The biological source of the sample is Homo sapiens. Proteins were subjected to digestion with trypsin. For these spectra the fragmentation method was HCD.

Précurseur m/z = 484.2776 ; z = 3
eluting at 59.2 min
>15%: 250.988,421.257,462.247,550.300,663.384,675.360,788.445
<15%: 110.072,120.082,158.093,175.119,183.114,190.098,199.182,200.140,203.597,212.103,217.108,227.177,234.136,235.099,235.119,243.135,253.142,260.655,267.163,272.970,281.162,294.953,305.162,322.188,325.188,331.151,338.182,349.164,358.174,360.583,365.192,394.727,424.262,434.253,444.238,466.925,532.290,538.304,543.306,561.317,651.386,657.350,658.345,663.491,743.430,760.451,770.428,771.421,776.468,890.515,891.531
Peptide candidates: {"HPNLVNLLEVFR": 0.50, "HPNLVNLIEVFR": 0.50}
Peak assignments (first sequence): y1 175.12 | y2 322.19 | y3 421.26 | y4 550.30 | y5 663.38 | y6 776.47 | y7 890.52 | b2 235.12 | b3 349.16 | b4 462.25 | b5 561.32 | b5++ 281.16 | b6 675.36 | b6++ 338.18 | b7 788.45 | b7++ 394.73 | y1-NH3 158.09 | y2-NH3 305.16 | y4-H2O 532.29 | b2-H2O 217.11 | b3-H2O 331.15 | b4-H2O 444.24 | b5-H2O 543.31 | b6-H2O 657.35 | b7-H2O 770.43 | b7-NH3 771.42 | a4 434.25 | a7 760.45 | internal LL-CO 199.18 | internal PN 212.10 | internal LL 227.18 | internal LE 243.14 | internal PNL 325.19 | internal PNLVN 538.30 | internal PNLVNL 651.39 | imm H 110.07 | imm F 120.08